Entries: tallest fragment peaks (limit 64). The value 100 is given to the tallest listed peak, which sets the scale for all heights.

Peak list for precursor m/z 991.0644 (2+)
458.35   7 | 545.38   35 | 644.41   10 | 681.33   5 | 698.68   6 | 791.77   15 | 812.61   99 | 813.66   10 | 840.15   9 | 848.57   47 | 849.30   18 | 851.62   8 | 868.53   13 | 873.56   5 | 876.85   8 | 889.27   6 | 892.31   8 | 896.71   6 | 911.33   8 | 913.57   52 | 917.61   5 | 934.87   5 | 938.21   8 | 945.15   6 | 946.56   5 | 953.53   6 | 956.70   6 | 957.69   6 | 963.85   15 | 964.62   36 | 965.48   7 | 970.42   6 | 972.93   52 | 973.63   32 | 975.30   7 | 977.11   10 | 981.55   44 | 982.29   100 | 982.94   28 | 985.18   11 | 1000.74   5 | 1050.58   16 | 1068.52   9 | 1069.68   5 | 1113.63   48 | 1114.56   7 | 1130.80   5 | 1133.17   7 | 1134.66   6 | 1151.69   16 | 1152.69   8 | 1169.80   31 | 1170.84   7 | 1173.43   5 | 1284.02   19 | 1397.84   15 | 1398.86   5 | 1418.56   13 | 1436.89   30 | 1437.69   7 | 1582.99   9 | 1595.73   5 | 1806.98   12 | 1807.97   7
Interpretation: VWIGQNGLLSTPAVSAVIR (0.99)
Mods: none | Molecular formula: C90H149N25O25 | Mass error: -0.7 ppm | Share of listed intensity explained: 71% | Backbone bonds with an ion: 12 of 18 | Neutral mass: 1980.114 Da | Residues the ladder does not order: V1-W2, G4-Q5, G7-L8, P12-A13, A16-I18
Fragment matches: 458.35 -> y4; 545.38 -> y5; 644.41 -> y6; 681.33 -> b6-NH3; 812.61 -> y8; 813.66 -> y8 isotope; 848.57 -> y17^2+; 851.62 -> b8-NH3; 868.53 -> b8; 913.57 -> y9; 953.53 -> a9; 964.62 -> b9-NH3; 965.48 -> b9-NH3 isotope; 981.55 -> b9; 982.29 -> p-H2O^2+; 982.94 -> p-NH3^2+; 1000.74 -> y10; 1050.58 -> b10-H2O; 1068.52 -> b10; 1069.68 -> b10 isotope; 1113.63 -> y11; 1114.56 -> y11 isotope; 1151.69 -> b11-H2O; 1169.80 -> b11; 1170.84 -> b11 isotope; 1284.02 -> y13; 1397.84 -> y14; 1398.86 -> y14 isotope; 1436.89 -> b14; 1437.69 -> b14 isotope; 1582.99 -> y16; 1806.98 -> b18; 1807.97 -> b18 isotope

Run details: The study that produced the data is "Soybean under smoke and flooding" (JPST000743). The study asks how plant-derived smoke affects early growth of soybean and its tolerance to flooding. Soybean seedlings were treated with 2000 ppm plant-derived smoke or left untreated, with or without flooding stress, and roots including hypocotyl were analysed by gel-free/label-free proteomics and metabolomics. Conditions of this sample: organism: Glycine max. Proteins were proteolysed with trypsin. The mass spectrometer used for acquisition was LTQ Orbitrap. Fragment m/z values are accurate only to about 0.5.